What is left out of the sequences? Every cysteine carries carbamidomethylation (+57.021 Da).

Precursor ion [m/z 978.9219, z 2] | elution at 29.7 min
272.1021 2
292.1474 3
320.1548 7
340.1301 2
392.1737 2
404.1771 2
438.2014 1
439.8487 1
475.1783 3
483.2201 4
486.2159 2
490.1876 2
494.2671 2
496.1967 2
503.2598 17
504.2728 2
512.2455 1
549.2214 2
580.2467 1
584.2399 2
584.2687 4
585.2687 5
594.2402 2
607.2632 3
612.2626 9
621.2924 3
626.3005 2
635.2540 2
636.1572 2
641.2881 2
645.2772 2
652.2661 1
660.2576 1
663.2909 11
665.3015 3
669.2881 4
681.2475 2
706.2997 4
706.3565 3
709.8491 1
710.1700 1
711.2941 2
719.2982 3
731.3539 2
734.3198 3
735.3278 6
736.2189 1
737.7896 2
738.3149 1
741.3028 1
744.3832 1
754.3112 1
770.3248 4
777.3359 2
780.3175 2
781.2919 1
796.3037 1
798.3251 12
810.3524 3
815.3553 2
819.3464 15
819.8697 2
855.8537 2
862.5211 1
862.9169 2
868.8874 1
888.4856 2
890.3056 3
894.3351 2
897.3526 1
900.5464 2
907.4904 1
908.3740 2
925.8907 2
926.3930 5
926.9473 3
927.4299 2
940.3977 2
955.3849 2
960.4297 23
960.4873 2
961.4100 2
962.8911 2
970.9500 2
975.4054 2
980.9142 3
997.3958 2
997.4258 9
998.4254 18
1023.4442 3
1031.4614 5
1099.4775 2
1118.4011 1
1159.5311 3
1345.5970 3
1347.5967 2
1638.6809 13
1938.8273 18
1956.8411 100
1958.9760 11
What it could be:
  GYVYEGEQAPEACPVCK (confidence 99%)
Modified residues: only the fixed ones
Mass error: -5.2 ppm
Backbone bonds with an ion: 11 of 16
Observed mass: 1955.829 Da
Peptide ends: one end was not made by the enzyme
Residues whose order the peaks leave open: G1-Y2, P10-E11, P14-K17
Annotation:
320.1548 → b3
483.2201 → b4
503.2598 → y4
584.2687 → a5
612.2626 → b5
641.2881 → a6
663.2909 → y5
669.2881 → b6
734.3198 → y6
780.3175 → b7-H2O
798.3251 → b7
810.3524 → y14-H2O++
819.3464 → y14++
868.8874 → y15++
908.3740 → b8-H2O
926.3930 → b8
960.4297 → y8
997.4258 → b9
1031.4614 → y9
1159.5311 → y10
1345.5970 → y12
1956.8411 → p

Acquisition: Peptides were produced with trypsin as the protease.